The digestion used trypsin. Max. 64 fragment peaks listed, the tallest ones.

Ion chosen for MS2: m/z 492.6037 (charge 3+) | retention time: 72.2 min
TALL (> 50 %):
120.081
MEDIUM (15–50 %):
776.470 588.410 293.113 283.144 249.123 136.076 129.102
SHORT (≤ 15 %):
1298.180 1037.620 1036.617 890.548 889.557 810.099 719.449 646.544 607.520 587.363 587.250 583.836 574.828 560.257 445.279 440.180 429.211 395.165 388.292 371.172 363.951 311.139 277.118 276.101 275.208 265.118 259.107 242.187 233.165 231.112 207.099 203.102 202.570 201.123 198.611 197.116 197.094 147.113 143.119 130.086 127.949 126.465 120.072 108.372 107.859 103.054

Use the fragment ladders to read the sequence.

A precursor at m/z 492.6037 with charge 3+ means a neutral mass of 1474.789 Da.

The y ions, taken from the C-terminus, build up from water plus a proton (19.018):
y1 147.113: +128.095 = K
y2 275.208: +128.095 = K
y3 388.292: +113.084 = L/I
y5 588.410: +200.118 = a gap consistent with L/I + S, or T + V
y6 719.449: +131.039 = M
y7 776.470: +57.021 = G
y8 889.557: +113.087 = L/I
y9 1036.617: +147.060 = F
Delta (MH+ - last y): 439.18 = a stretch of undetermined residues

Stepping through the b ions from the N-terminus, beginning from a proton (1.007):
b2 311.139: +310.132 = a gap consistent with F + Y
b3 440.180: +129.041 = E
b4 587.250: +147.070 = F

Reading, N- to C-terminus: (310.132 Da)EFLGM(200.118 Da)LKK (unresolved stretches are given as masses). Leu and Ile weigh the same, so both are written L.

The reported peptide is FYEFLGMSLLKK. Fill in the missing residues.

FY weighs 310.132, for the gap of 310.132.
SL weighs 200.116, for the gap of 200.118.
Calculated mass 1474.789 Da; observed 1474.789 Da.

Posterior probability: 99%
Ions assigned:
y1+ +K: 147.113
y2+ +K: 275.208
y3+ +L: 388.292
y5+ +SL: 588.410
y6+ +M: 719.449
y7+ +G: 776.470
y8+ +L: 889.557
y8++: 445.279
y9+ +F: 1036.617
b2+ +FY: 311.139
b3+ +E: 440.180
b4+ +F: 587.250
y1-H2O+: 129.102
y1-NH3+: 130.086
y10-NH3++: 574.828
a2+: 283.144
int(SL): 201.123
int(LK): 242.187
int(EF-CO): 249.123
int(EF-H2O): 259.107
int(YE-CO): 265.118
int(GMS): 276.101
int(EF): 277.118
int(YE): 293.113
imm(F): 120.081
imm(Y): 136.076
y9+ isotope: 1037.620